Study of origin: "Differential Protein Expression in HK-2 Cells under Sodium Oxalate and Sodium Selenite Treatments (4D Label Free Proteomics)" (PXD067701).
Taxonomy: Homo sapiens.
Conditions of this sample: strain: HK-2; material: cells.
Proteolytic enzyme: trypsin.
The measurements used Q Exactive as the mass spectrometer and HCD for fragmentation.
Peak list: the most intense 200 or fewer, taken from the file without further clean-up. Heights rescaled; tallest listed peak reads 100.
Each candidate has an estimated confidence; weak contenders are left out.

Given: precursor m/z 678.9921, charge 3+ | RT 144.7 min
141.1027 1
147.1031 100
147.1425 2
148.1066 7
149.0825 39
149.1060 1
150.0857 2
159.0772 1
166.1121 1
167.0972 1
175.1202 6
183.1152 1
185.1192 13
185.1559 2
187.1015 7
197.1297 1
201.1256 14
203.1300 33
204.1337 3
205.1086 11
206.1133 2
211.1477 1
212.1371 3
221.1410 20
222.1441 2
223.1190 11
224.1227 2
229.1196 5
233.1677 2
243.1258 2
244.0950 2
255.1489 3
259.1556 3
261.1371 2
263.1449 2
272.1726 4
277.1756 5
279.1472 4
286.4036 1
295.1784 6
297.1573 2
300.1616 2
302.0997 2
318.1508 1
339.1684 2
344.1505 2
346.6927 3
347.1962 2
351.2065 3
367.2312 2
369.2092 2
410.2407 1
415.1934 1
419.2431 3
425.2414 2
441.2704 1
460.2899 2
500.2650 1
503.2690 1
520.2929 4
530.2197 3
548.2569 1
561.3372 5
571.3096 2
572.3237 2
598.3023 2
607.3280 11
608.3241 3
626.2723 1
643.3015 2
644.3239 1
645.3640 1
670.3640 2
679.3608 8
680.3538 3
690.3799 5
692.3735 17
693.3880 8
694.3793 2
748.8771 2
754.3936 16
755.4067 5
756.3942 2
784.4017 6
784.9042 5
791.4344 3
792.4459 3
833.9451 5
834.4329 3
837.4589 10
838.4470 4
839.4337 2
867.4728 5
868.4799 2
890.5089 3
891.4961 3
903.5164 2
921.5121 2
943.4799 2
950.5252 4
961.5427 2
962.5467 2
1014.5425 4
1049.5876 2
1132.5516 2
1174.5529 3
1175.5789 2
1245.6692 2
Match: DLDDALSMC[Carbamidomethyl]FLFSTFPR (prob. 0.99)
Calculated mass: 2033.9227 Da; Share of listed intensity explained: 16%; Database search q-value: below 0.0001; From protein: Pescadillo homolog (PES1, O00541)
Assignments: y1 (175.1202) | a2 (201.1256) | b2 (229.1196) | y2-NH3 (255.1489) | y2 (272.1726) | b3 (344.1505) | y3 (419.2431) | y7-H2O²⁺ (425.2414) | y4-NH3 (503.2690) | y4 (520.2929) | b5 (530.2197) | y5 (607.3280) | b6 (643.3015) | y6 (754.3936) | y7 (867.4728) | y7+i (868.4799) | y8 (1014.5425) | y9 (1174.5529)